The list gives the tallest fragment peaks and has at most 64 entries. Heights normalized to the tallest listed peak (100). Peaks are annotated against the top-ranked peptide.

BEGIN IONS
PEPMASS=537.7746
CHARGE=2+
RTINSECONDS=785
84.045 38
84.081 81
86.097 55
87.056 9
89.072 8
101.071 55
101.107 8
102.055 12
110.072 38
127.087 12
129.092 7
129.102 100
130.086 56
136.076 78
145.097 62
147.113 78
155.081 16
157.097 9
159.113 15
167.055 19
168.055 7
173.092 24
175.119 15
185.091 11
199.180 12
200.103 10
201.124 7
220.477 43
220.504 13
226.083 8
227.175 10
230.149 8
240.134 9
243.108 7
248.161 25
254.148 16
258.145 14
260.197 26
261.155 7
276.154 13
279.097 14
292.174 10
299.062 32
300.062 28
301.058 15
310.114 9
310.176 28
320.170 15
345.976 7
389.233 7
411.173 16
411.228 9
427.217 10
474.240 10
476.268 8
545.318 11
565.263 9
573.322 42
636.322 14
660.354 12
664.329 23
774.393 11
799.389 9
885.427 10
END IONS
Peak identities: imm. E-H2O 84.05, imm. K-NH3 84.08, imm. L/I 86.10, imm. N 87.06, imm. Q 101.07, imm. K 101.11, imm. E 102.06, y(1)-H2O+ 129.10, y(1)-NH3+ 130.09, a(2)+ 145.10, y(1)+ 147.11, b(2)-H2O+ 155.08, b(2)+ 173.09, y(2)-H2O+ 258.15, y(2)+ 276.15, y(3)+ 389.23, PSLE internal 427.22, y(4)+ 476.27, y(5)+ 573.32, y(6)+ 660.35, y(7)+ 774.39, b(8)+ 799.39, y(8)-NH3+ 885.43
Putative IDs:
1. TAQNSPSLEK | 0.99
PTMs: none; Formula: C44H75N13O18; Precursor mass error: -0.6 ppm; Bond coverage: 8 of 9; Protein: Heat shock protein 90, putative (PF3D7_1443900, Q8IL32); Location: 596-605; Species: Plasmodium falciparum; Measured neutral mass: 1073.535 Da

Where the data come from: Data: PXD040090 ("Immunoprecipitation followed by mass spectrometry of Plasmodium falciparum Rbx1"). Organism: Plasmodium falciparum 3D7. Sample details: genotype: episomal PfRbx1-myc expression; treatment: Myc-Trap immunoprecipitation; extract: anti-Myc immunoprecipitate eluate. For digestion, trypsin was used. Mass spectrometer Q Exactive HF, fragmentation HCD.